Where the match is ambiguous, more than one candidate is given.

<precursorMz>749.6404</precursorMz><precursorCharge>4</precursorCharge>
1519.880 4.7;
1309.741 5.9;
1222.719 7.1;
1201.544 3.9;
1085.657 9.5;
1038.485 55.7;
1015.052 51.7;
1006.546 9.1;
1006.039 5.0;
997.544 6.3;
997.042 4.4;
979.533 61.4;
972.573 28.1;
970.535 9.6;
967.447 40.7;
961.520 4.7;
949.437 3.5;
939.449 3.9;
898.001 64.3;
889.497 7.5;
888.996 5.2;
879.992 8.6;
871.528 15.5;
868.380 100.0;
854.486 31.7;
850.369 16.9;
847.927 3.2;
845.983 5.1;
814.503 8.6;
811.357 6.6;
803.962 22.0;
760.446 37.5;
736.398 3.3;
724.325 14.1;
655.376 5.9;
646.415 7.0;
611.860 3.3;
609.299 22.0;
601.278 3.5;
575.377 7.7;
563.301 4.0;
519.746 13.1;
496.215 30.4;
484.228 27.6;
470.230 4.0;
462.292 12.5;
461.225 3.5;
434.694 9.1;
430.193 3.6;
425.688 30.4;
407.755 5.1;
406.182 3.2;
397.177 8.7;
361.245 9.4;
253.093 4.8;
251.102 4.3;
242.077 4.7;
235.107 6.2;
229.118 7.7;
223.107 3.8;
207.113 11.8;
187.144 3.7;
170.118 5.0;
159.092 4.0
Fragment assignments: y2 at 361.245, y3 at 462.292, y4 at 575.377, y5 at 646.415, y7 at 814.503, y7^2 at 407.755, y8 at 871.528, y9 at 972.573, y10 at 1085.657, y11 at 1222.719, y11^2 at 611.860, y12 at 1309.741, y12^2 at 655.376, y14 at 1519.880, y14^2 at 760.446, y15^2 at 803.962, y16^2 at 854.486, y17^2 at 898.001, y18^2 at 979.533, y19^2 at 1015.052, b2 at 253.093, b5 at 496.215, b6 at 609.299, b7 at 724.325, b8 at 811.357, b8^2 at 406.182, b9 at 868.380, b9^2 at 434.694, b10 at 967.447, b10^2 at 484.228, b11 at 1038.485, b11^2 at 519.746, b12 at 1201.544, b12^2 at 601.278, y17-H2O^2 at 888.996, y18-H2O^2 at 970.535, y19-H2O^2 at 1006.039, y19-NH3^2 at 1006.546, b8-H2O^2 at 397.177, b9-H2O at 850.369, b9-H2O^2 at 425.688, b10-H2O at 949.437, a10 at 939.449, int. AY-CO at 207.113, int. YS-CO at 223.107, int. ID at 229.118, int. AY at 235.107, int. YS at 251.102, y17-H2O^2 M+1 at 889.497
Proposed peptides:
#1 HDSGVIDSGVAYSTSPLSHITGPAALTK(+86.04)K (fairly confident)
Molecular formula: C131H211N35O45; Explained intensity: 93%; Bonds covered: 22 of 28; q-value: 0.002

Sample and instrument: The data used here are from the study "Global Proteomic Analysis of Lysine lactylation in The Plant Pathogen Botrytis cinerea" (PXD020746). Recorded for this sample: organism: Botrytis cinerea; strain: B05.10; material: mycelium; genotype: wild type; medium: YEPD; extract: anti-lactyllysine enriched tryptic peptides. The protein sample was treated with trypsin for digestion. Instrument and fragmentation method: Q Exactive HF, HCD.